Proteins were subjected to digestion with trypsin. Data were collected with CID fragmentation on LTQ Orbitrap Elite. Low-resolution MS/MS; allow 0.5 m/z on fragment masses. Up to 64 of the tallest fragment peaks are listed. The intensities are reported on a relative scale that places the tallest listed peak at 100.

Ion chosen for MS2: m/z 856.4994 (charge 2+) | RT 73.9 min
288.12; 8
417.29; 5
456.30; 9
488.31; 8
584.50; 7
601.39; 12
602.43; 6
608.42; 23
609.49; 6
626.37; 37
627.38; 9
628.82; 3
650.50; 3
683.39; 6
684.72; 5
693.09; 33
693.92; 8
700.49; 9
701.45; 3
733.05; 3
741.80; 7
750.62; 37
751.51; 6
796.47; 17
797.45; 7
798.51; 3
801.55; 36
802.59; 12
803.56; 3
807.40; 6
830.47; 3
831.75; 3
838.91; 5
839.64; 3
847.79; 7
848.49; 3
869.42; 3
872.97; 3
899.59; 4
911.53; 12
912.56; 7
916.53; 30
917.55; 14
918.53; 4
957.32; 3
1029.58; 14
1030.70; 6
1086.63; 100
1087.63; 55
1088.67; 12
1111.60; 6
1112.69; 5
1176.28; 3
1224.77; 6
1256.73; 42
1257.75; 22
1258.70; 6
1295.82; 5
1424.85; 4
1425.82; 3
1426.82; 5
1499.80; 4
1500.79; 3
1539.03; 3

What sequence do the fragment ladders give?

Precursor record: m/z 856.4994 | charge 2+ | neutral mass 1710.984 Da.

The y-ion series, read from the C-terminus, with a start of 19.018 (water plus a proton):
y2 288.12: +269.10 = tentatively L/I + R, order unknown
y3 417.29: +129.17 = E
y4 488.31: +71.02 = A
y5 601.39: +113.08 = L/I
y6 700.49: +99.10 = V
y7 801.55: +101.06 = T
y8 916.53: +114.98 = D
y9 1029.58: +113.05 = L/I
y10 1086.63: +57.05 = G
y? 1256.73: +170.10 = tentatively A + V, or G + L/I, order unknown
y? 1499.80: +243.07 = tentatively D + K/Q, or E + N, or G + W, or R + S, order unknown
Taking the last y ion from MH+ leaves 212.19 = tentatively D + P, or L/I + V, order unknown

b ladder, read from the N-terminal end, beginning with a proton (1.007):
b? 456.30: +455.29 = a gap, left open
b? 626.37: +170.07 = tentatively A + V, or G + L/I, order unknown
b? 796.47: +170.10 = tentatively A + V, or G + L/I, order unknown
b? 911.53: +115.06 = D
b? 1111.60: +200.07 = tentatively A + E, or L/I + S, or T + V, order unknown
b? 1224.77: +113.17 = L/I
b? 1295.82: +71.05 = A
b? 1424.85: +129.03 = E
Delta (MH+ - H2O - last b): 269.13 = tentatively L/I + R, order unknown

From these steps alone: <gap 212.19><gap 243.07><gap 170.07>GLDTVLAE<gap 269.10>. Read L as L or I.

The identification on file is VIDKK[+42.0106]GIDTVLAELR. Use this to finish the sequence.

212.19 Da is VI, whose residues add up to 212.152.
243.07 Da is DK, whose residues add up to 243.122.
170.07 Da is K[+42.0106], whose residues add up to 170.106.
269.10 Da is LR, whose residues add up to 269.185.
Total: 1710.988 Da calculated, 1710.984 Da from the precursor.

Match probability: 99%
Peak identities:
288.12: y2
417.29: y3
456.30: b4
488.31: y4
601.39: y5
602.43: y5 M+1
608.42: b5-H2O
626.37: b5
627.38: b5 M+1
628.82: y11(2+)
693.09: y12(2+)
700.49: y6
701.45: y6 M+1
750.62: y13(2+)
796.47: b7
797.45: b7 M+1
801.55: y7
802.59: y7 M+1
911.53: b8
912.56: b8 M+1
916.53: y8
917.55: y8 M+1
1029.58: y9
1030.70: y9 M+1
1086.63: y10
1087.63: y10 M+1
1111.60: b10
1112.69: b10 M+1
1224.77: b11
1256.73: y11
1257.75: y11 M+1
1295.82: b12
1424.85: b13
1425.82: b13 M+1
1499.80: y13
1500.79: y13 M+1